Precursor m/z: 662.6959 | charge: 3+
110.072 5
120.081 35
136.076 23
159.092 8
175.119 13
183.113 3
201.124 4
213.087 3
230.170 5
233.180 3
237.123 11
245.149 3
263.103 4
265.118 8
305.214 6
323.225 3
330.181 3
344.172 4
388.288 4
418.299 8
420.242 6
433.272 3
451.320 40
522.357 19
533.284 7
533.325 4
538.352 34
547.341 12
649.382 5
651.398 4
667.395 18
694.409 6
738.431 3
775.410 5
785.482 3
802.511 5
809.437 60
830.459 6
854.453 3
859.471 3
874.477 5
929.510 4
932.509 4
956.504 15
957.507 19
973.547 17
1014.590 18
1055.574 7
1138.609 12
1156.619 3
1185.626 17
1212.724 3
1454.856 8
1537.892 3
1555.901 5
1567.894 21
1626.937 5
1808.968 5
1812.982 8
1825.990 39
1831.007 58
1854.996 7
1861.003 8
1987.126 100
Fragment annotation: 120.081 (F immonium); 136.076 (Y immonium); 305.214 (whole tag); 418.299 (b1); 451.320 (y1); 538.352 (y2); 547.341 (b2); 649.382 (y3-H2O); 667.395 (y3); 694.409 (b3); 809.437 (b4); 830.459 (y4); 956.504 (b5); 1055.574 (b6); 1138.609 (b7-H2O); 1156.619 (b7)
Best candidate: (+304.21)-LEFDFVTYESK(+304.21) [99%]
PTMs: a TMTpro tag on the N-terminus and a TMTpro tag on K11 | Chemical formula: C81[13C]14H142N14[15N]4O27 | Calculated mass: 1985.0643 Da | Error: +0.8 ppm | Backbone bonds with an ion: 10 of 10 | Precursor neutral mass: 1985.066 Da | Order taken from the database: none

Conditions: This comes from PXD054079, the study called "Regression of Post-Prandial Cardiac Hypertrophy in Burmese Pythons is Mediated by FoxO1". Sample species: Python bivittatus. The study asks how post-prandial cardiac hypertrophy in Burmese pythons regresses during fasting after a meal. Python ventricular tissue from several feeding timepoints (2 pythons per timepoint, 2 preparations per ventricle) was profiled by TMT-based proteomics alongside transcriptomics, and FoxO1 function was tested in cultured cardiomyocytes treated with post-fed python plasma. The sample: material: heart ventricle tissue; mixed: pooled feeding timepoints (TMT multiplex). The enzyme used for digestion was trypsin. The spectra were recorded on Q Exactive HF-X. Processing: isotope clusters collapsed and converted to charge 1; other peaks left as measured.